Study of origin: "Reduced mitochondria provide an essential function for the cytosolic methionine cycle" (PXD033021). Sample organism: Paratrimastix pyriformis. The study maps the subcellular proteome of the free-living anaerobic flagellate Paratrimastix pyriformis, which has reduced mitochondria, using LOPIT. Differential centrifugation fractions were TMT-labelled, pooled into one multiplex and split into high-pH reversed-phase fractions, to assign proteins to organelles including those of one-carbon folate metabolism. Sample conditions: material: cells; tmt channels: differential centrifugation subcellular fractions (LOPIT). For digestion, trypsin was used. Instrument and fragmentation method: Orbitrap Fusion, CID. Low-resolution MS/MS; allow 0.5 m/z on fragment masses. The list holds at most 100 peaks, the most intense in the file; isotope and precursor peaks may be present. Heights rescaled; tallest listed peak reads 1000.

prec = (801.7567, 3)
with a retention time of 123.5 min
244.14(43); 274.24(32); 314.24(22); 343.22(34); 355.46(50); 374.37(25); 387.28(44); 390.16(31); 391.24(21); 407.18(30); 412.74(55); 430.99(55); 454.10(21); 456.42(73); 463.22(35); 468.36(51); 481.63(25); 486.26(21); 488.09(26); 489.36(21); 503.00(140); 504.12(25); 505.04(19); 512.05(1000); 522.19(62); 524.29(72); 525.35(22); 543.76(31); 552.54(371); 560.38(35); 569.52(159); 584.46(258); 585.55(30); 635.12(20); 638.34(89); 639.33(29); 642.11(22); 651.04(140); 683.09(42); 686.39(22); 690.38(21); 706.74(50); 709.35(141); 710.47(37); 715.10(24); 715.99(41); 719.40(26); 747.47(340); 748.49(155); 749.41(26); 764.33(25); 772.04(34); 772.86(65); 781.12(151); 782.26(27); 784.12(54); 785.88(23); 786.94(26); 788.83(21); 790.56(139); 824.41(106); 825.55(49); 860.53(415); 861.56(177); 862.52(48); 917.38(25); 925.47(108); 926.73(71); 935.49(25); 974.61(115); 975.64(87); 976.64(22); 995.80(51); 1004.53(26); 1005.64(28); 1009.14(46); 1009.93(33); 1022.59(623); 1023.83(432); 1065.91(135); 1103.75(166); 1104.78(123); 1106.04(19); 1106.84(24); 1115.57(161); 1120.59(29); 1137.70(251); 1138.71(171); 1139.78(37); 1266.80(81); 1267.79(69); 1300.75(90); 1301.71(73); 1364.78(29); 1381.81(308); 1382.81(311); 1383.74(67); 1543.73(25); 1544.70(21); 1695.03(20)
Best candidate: [TMT6plex]-LLQYINEYDPTDANHIVR
Assignment confidence: almost certain
Calculated monoisotopic mass: 2402.2433 Da
Explained intensity: 75%
From protein: Serine/threonine-protein kinase ppk5 (PAPYR_9378, A0ABQ8U8J0)
Protein's organism: Paratrimastix pyriformis
Neutral mass: 2402.248 Da
Residues the ladder does not order: N6-E7
Assigned peaks: 274.24: y2 | 387.28: y3 | 524.29: y4 | 638.34: y5 | 709.35: y6 | 824.41: y7 | 412.74: y7^2 | 925.47: y8 | 1022.59: y9 | 512.05: y9^2 | 1137.70: y10 | 569.52: y10^2 | 1300.75: y11 | 651.04: y11^2 | 1543.73: y13 | 343.22: b1 | 456.42: b2 | 584.46: b3 | 747.47: b4 | 860.53: b5 | 1103.75: b7 | 552.54: b7^2 | 1266.80: b8 | 1381.81: b9 | 790.56: b11^2 | 1009.14: b15^2 | 1065.91: b16^2 | 1115.57: b17^2 | 1004.53: y9-H2O | 503.00: y9-H2O^2 | 1120.59: y10-NH3 | 974.61: b6 or y16^2 | 525.35: y4 isotope | 585.55: b3 isotope | 639.33: y5 isotope | 710.47: y6 isotope | 748.49: b4 isotope | 825.55: y7 isotope | 861.56: b5 isotope | 1104.78: b7 isotope | 1138.71: y10 isotope | 1267.79: b8 isotope | 1301.71: y11 isotope | 1382.81: b9 isotope | 1544.70: y13 isotope